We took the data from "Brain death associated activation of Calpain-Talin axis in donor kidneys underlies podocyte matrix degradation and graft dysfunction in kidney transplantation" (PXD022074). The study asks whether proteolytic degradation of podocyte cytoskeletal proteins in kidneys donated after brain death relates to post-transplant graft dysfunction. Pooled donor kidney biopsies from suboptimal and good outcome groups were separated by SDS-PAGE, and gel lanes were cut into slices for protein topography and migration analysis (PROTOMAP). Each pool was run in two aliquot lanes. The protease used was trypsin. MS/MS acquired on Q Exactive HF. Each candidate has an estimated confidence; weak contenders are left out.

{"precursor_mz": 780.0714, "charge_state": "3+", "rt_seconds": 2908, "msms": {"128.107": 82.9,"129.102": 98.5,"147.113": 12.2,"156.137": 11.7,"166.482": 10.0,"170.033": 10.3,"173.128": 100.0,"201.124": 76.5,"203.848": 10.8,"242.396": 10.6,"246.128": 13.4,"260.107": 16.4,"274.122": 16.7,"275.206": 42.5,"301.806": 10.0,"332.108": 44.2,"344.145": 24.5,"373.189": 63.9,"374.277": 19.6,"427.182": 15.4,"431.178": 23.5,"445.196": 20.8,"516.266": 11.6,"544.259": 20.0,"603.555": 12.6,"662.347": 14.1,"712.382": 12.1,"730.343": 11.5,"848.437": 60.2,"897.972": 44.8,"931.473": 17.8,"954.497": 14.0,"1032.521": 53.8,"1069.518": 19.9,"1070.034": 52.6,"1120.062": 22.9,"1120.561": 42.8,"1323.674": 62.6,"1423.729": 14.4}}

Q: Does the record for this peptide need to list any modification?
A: Yes, namely carbamidomethylation on C7.

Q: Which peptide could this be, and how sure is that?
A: VTDDLVC(cam)LVYKTDQAQDVKK
Confidence: 0.99

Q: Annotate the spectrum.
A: y1+ +K (147.113), y2+ +K (275.206), y3+ +V (374.277), y8+ (931.473), y9+ +T (1032.521), y11+ +YK (1323.674), y11++ (662.347), y14++ +C(cam)LV (848.437), y15++ +V (897.972), y19++ (1120.062), b2+ +VT (201.124), b4+ +DD (431.178), b5+ +L (544.259), y1-H2O+ (129.102), a2+ (173.128), a5+ (516.266), int C(cam)L-CO (246.128), int VC(cam) (260.107), int C(cam)L (274.122), int TDD (332.108), int DDL (344.145), int LVC(cam) (373.189), y19++ isotope (1120.561)

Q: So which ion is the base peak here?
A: m/z 173.128 is identified as a2+, representing the first 2 residues (VT), charge 1+, minus CO.